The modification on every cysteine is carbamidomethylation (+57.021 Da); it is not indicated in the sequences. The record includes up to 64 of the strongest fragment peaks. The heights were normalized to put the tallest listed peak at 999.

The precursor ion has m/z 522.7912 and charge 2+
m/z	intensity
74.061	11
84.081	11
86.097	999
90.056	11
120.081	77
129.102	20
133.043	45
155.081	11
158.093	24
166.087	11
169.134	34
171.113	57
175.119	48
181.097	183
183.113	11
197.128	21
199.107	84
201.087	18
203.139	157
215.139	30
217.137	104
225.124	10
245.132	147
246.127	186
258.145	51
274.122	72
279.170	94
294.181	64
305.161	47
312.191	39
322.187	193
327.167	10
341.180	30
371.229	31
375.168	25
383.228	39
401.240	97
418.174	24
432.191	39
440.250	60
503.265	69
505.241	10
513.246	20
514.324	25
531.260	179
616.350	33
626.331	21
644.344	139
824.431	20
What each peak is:
90.056,y(1)
203.139,y(2)
401.240,y(4)
514.324,y(5)
274.122,b(2)
375.168,b(3)
432.191,b(4)
531.260,b(5)
644.344,b(6)
383.228,y(4)-H2O
513.246,b(5)-H2O
626.331,b(6)-H2O
824.431,b(8)-H2O
133.043,a(1)
246.127,a(2)
503.265,a(5)
616.350,a(6)
171.113,internal PT-CO
181.097,internal PT-H2O
197.128,internal IT-H2O
199.107,internal PT
215.139,internal IT
258.145,internal TGV
294.181,internal LPT-H2O
312.191,internal LPT
371.229,internal ITGV
74.061,imm. T
86.097,imm. L/I
Ranked matches:
1) CITGVLPTLA (near certain, 99%)
Monoisotopic mass: 1043.5685 Da; Bonds covered: 7 of 9; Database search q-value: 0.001; Protein match: Vitellogenin (NEMVEDRAFT_v1g205229, A7S177); Residues: 1079-1088; Protein's organism: Nematostella vectensis

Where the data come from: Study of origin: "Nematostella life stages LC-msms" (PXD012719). Material from Nematostella vectensis was analysed. The digestion used trypsin. MS used: Q Exactive. Processing: isotope clusters collapsed and converted to charge 1; other peaks left as measured.